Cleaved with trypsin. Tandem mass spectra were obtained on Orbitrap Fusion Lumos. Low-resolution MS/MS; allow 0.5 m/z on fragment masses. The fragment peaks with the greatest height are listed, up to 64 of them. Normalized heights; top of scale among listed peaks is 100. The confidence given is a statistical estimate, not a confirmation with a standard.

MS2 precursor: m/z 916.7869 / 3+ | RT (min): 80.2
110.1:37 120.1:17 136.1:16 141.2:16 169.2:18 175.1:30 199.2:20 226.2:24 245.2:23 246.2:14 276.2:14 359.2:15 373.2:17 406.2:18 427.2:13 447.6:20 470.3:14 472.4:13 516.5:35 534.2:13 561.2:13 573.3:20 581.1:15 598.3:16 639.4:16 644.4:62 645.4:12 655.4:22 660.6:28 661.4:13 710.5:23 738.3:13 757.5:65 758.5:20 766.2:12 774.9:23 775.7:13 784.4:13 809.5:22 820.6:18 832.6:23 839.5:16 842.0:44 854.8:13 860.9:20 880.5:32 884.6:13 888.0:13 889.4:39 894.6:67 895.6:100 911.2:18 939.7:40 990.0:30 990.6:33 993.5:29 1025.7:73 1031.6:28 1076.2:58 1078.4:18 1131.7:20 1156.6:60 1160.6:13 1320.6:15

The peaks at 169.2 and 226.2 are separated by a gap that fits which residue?
The step is 57.0; glycine (G) has residue mass 57.0 and matches it.

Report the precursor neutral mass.
(m/z − 1.00728) × 3 = 2747.339 Da.

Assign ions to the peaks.
175.1  y1 +R
246.2  y2 +A
359.2  y3 +L
472.4  y4 +L
573.3  y5 +T
644.4  y6 +A
757.5  y7 +L
894.6  y8 +H
1031.6  y9 +H
516.5  y9++
1160.6  y10 +E
1320.6  y11 +C[+57.0215]
710.5  y12++ +V
774.9  y13++ +E
832.6  y14++ +D
889.4  y15++ +L
939.7  y16++ +T
990.0  y17++ +T
1025.7  y18++ +A
1076.2  y19++ +T
809.5  y21+++ +M[+15.9949]Q
842.0  y22+++ +P
860.9  y23+++ +G
884.6  y24+++ +A
169.2  b2 +PA
226.2  b3 +G
470.3  b5 +PM[+15.9949]
598.3  b6 +Q
110.1  Imm-H
645.4  y6 M+1
758.5  y7 M+1

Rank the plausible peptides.
PAGPM[+15.9949]QTATTLDEVC[+57.0215]EHHLATLLAR, probability 99%

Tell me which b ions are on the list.
b2, b3, b5 and b6.

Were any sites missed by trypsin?
Count: 0.

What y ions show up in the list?
y1, y2, y3, y4, y5, y6, y7, y8, y9, y10, y11, y12, y13, y14, y15, y16, y17, y18, y19, y21, y22, y23 and y24.